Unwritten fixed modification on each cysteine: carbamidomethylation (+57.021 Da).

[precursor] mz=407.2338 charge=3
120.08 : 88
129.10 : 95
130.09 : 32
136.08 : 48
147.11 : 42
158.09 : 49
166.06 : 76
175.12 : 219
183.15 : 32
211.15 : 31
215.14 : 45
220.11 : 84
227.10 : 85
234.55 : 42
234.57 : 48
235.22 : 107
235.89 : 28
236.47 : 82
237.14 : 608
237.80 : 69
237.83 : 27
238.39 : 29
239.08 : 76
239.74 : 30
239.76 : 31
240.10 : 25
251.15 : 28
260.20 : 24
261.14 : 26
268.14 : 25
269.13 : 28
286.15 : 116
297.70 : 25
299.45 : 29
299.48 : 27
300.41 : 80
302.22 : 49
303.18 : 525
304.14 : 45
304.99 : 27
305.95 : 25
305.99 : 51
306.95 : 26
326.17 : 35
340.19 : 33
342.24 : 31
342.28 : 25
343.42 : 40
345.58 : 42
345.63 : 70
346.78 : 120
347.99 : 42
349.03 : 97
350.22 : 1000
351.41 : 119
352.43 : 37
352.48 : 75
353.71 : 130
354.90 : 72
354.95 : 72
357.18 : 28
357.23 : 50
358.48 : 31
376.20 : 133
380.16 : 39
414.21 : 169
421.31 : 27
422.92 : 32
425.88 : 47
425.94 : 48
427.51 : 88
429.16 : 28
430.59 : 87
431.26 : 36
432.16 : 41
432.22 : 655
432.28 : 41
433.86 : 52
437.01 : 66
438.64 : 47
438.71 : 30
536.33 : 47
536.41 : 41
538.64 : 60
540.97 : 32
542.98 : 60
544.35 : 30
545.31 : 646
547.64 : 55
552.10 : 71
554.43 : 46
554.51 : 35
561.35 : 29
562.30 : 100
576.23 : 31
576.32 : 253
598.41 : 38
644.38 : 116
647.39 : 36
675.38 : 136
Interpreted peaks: 175.12 = y_1 +R, 303.18 = y_2 +Q, 432.22 = y_3 +E, 545.31 = y_4 +L, 644.38 = y_5 +V, 237.14 = b_2 +VH, 350.22 = b_3 +I, 576.32 = b_5 +PE, 675.38 = b_6 +V, 158.09 = y_1-NH3, 286.15 = y_2-NH3, 414.21 = y_3-H2O, 647.39 = a_6, 183.15 = IP-CO internal, 211.15 = IP internal, 227.10 = PE internal, 251.15 = HI internal, 326.17 = PEV internal, 340.19 = IPE internal
Top candidate: VHIPEVLEQR
P(correct): 99%
Elemental formula: C54H90N16O16
Calculated mass: 1218.6721 Da
Error: +6.1 ppm
Cleavages seen: 7 of 9
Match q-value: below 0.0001
Precursor neutral mass: 1218.680 Da

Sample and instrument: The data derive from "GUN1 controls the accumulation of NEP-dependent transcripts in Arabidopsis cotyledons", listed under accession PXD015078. Organism(s): Arabidopsis thaliana. The sample: strain: Col-0; genotype: wild type; material: seedlings (cotyledons); treatment: lincomycin; time: 6 days after sowing; extract: soluble protein fraction. Enzyme used for proteolysis: trypsin. What were the spectra measured on? Q Exactive.